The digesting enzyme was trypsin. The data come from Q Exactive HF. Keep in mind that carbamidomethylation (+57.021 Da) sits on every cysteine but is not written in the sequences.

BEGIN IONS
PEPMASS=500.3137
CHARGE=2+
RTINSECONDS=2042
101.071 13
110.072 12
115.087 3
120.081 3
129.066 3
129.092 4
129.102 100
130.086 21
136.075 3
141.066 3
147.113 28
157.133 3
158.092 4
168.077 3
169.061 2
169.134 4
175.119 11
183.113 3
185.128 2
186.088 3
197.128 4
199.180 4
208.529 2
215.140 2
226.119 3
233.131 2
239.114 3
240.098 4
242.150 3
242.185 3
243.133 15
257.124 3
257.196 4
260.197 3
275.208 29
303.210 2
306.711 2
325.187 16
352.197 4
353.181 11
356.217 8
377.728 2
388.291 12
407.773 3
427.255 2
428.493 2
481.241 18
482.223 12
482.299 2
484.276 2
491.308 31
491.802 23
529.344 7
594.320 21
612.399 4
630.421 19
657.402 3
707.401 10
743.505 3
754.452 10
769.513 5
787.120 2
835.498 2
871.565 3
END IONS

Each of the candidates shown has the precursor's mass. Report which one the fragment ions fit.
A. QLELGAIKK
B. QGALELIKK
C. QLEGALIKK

B - QGALELIKK.

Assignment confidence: 99%
Explained peaks:
101.07 → a1+
129.07 → internal-GA
129.10 → y1-H2O+
130.09 → y1-NH3+
147.11 → y1+
157.13 → internal-AL-CO
158.09 → a2+
168.08 → b2-H2O+
169.06 → b2-NH3+
185.13 → internal-AL
186.09 → b2+
215.14 → internal-LE-CO
239.11 → b3-H2O+
240.10 → b3-NH3+
242.15 → internal-GAL
242.19 → internal-IK
243.13 → internal-LE
257.12 → b3+
257.20 → y2-H2O+
275.21 → y2+
306.71 → y5-H2O++
352.20 → b4-H2O+
353.18 → b4-NH3+
356.22 → internal-LEL
388.29 → y3+
407.77 → y7++
427.26 → b8++
481.24 → b5-H2O+
482.22 → b5-NH3+
491.31 → p-H2O++
491.80 → p-NH3++
594.32 → b6-H2O+
612.40 → y5-H2O+
630.42 → y5+
707.40 → b7-H2O+
743.51 → y6+
835.50 → b8-H2O+
871.57 → y8+